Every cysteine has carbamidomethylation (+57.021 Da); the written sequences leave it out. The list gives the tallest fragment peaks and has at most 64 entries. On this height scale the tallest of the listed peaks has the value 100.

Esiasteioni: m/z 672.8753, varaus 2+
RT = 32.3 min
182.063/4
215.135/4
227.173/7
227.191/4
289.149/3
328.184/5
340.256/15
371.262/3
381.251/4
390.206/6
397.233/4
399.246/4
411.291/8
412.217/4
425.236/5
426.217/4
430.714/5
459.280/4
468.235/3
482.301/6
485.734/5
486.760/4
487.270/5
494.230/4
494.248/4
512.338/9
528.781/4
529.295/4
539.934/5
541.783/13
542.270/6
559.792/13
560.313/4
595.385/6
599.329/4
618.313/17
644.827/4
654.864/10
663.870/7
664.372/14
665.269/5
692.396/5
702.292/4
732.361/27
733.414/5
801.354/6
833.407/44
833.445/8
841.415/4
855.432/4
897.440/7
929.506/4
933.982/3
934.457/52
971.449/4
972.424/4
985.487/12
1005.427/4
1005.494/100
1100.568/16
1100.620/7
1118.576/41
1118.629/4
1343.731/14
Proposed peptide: LLIATTNLDSQR - 99%
Molecular formula: C57H101N17O20 | Precursor error: -3.6 ppm | Matched intensity: 61% | Backbone bonds with an ion: 7 of 11 | Source protein: Patatin family phospholipase domain protein (CCNA_03602, A0A0H3CCM4) | Measured neutral mass: 1343.736 Da | Stretches of unproven order: L8-D9, S10-R12
Fragment ions: y(3)+ at 390.206, y(5)+ at 618.313, y(6)+ at 732.361, y(7)+ at 833.407, y(8)+ at 934.457, y(9)+ at 1005.494, y(10)+ at 1118.576, y(10)++ at 559.792, b(2)+ at 227.173, b(3)+ at 340.256, b(4)+ at 411.291, b(5)+ at 512.338, y(9)-H2O++ at 494.248, y(10)-H2O+ at 1100.568, b(6)-H2O+ at 595.385, precursor-H2O++ at 663.870, precursor-NH3++ at 664.372

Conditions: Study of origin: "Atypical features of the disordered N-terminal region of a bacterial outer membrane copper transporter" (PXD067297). Sample origin: Caulobacter vibrioides NA1000. Experimental condition: strain: NA1000; medium: PYE. Digestion protease: trypsin. Instrument = timsTOF Pro.